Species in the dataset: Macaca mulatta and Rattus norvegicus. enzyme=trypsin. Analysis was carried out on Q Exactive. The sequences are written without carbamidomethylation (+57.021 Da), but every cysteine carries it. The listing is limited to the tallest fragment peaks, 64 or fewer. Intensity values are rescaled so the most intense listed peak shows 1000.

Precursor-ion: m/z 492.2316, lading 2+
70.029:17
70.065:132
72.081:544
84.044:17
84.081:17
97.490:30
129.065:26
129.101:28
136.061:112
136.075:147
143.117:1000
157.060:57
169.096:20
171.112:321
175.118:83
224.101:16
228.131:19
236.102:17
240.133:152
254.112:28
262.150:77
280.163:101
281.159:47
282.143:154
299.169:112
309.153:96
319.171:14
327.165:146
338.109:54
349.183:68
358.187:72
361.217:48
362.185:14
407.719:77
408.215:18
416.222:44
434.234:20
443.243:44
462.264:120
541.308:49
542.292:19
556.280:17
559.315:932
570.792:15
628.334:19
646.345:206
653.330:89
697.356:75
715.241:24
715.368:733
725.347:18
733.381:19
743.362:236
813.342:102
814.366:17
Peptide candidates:
* AVS[Phospho]SPTVSR 99%
Theoretical neutral mass: 982.4485 Da
Backbone bonds with an ion: 7 of 8
From protein: Tubulin polymerization-promoting protein (Tppp, D3ZQL7)
Protein's organism: Rattus norvegicus
Observed mass: 982.449 Da
Fragment ions:
143.117 → a2
559.315 → y5
715.368 → y7-98
72.081 → imm. V
171.112 → b2
646.345 → y6
240.133 → b3-98
327.165 → b4-98
70.065 → imm. P
462.264 → y4
813.342 → y7
280.163 → y5^2
175.118 → y1
407.719 → y8-98^2
262.150 → y2
358.187 → y7-98^2
338.109 → b3
541.308 → y5-18
361.217 → y3
443.243 → precursor-98^2
628.334 → y6-18
542.292 → y5-17